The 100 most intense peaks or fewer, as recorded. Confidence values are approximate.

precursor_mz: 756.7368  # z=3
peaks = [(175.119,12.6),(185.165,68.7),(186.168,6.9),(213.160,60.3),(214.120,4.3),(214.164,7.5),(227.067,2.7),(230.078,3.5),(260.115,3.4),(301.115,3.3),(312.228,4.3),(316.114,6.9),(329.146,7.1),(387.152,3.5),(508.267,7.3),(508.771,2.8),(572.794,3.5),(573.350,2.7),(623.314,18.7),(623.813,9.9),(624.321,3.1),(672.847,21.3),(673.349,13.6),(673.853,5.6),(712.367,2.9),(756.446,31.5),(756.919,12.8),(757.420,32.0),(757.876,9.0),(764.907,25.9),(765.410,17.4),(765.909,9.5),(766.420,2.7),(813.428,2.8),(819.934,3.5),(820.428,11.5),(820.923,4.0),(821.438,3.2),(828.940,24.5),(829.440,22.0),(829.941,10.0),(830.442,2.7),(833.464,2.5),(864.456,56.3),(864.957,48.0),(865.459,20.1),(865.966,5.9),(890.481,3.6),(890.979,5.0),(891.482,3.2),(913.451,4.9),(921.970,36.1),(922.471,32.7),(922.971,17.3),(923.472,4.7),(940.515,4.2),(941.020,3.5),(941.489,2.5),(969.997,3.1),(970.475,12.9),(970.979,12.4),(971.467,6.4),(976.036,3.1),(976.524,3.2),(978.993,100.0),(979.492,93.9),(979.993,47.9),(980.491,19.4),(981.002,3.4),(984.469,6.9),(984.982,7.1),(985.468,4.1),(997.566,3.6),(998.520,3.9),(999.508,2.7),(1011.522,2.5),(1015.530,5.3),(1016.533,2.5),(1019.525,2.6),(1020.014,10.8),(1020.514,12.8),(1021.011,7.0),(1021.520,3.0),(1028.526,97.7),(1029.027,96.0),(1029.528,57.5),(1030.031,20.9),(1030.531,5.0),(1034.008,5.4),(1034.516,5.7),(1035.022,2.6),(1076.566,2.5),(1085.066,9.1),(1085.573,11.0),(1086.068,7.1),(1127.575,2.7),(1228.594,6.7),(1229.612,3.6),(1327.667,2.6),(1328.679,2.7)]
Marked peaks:
175.12 → y1
185.17 → a2
186.17 → a2 M+1
213.16 → b2
214.12 → internal-VN
214.16 → b2 M+1
230.08 → internal-ND
301.12 → internal-NDA
312.23 → b3
329.15 → internal-VND
508.27 → y8++
508.77 → y8++ M+1
572.79 → y9++
573.35 → y4
623.31 → y10++
623.81 → y10++ M+1
624.32 → y10++ M+2
672.85 → y11++
673.35 → y11++ M+1
673.85 → y11++ M+2
764.91 → y12++
765.41 → y12++ M+1
765.91 → y12++ M+2
813.43 → y6-NH3
819.93 → y13-H2O++
820.43 → y13-NH3++
820.92 → y13-NH3++ M+1
828.94 → y13++
829.44 → y13++ M+1
829.94 → y13++ M+2
830.44 → y13++ M+3
864.46 → y14++
864.96 → y14++ M+1
865.46 → y14++ M+2
865.97 → y14++ M+3
913.45 → y15-NH3++
921.97 → y15++
922.47 → y15++ M+1
922.97 → y15++ M+2
923.47 → y15++ M+3
941.49 → y7-NH3
970.00 → y16-H2O++
970.48 → y16-NH3++
970.98 → y16-NH3++ M+1
978.99 → y16++
979.49 → y16++ M+1
979.99 → y16++ M+2
980.49 → y16++ M+3
1015.53 → y8
1016.53 → y8 M+1
1019.53 → y17-H2O++
1020.01 → y17-NH3++
1020.51 → y17-NH3++ M+1
1021.01 → y17-NH3++ M+2
1021.52 → y17-NH3++ M+3
1028.53 → y17++
1029.03 → y17++ M+1
1029.53 → y17++ M+2
1030.03 → y17++ M+3
1076.57 → y18-NH3++
1085.07 → y18++
1085.57 → y18++ M+1
1086.07 → y18++ M+2
1228.59 → y10-NH3
1327.67 → y11-NH3
1328.68 → y11-NH3 M+1
Candidates, best first: {"VLVNDAQK(prop)VTEGQQERLER": "90%"}
Elemental formula: C95H162N30O34
Calculated monoisotopic mass: 2267.1870 Da
From protein: Transcription intermediary factor 1-beta (TRIM28, Q13263)
Position in protein: 312-330
Order taken from the database: G12-E15, R16-E18

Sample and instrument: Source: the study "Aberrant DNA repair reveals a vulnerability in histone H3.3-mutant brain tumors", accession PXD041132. Organism of origin: Homo sapiens. The study asks how pediatric glioma histone H3.3 mutations (K27M, G34R, G34V) affect histone modifications alongside aberrant DNA repair. U2OS cells expressing SNAP-tagged wild-type or mutant H3.3 were extracted, and histone bands were profiled for post-translational modifications by label-free LC-MS/MS, with solvent blanks included. Sample details: strain: U2OS; material: cells (histone gel bands from total extract). Proteins were cut into peptides with trypsin. MS/MS on Q Exactive HF, fragmentation by HCD.